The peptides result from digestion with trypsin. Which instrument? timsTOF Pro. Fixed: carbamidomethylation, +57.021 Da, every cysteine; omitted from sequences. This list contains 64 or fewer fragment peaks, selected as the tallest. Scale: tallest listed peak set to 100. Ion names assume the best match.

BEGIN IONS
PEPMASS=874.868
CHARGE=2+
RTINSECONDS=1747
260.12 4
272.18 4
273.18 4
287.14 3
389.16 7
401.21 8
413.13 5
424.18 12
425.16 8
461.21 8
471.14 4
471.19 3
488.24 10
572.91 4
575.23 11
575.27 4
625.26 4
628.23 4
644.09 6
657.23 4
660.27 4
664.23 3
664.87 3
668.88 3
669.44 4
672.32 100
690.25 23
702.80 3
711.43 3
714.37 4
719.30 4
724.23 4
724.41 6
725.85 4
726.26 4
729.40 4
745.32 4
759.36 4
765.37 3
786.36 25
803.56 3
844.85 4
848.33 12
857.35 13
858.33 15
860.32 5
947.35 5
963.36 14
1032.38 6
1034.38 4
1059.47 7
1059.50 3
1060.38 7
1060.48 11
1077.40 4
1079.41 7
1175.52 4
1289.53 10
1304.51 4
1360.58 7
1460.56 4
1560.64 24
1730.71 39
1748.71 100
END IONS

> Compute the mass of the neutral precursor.
1747.721 Da, calculated as (m/z − 1.00728) × 2.

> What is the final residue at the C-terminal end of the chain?
R, arginine.

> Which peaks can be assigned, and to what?
260.12 (b3), 389.16 (b4), 401.21 (y3), 488.24 (y4), 575.23 (b6), 575.27 (y5), 672.32 (y6), 690.25 (b7), 745.32 (y13^2), 786.36 (y7), 858.33 (b8-H2O), 963.36 (b9), 1059.50 (y9), 1060.38 (b10-NH3), 1077.40 (b10), 1289.53 (y11), 1360.58 (y12), 1460.56 (b14-NH3), 1560.64 (y14), 1748.71 (p)

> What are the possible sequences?
STAEADDWSNPSSEPR - secure, 99%

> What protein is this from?
Protein-serine/threonine kinase (PDK3, A6QLG3), residues 382 to 397.

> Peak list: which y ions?
y3, y4, y5, y6, y7, y9, y11, y12, y13 and y14.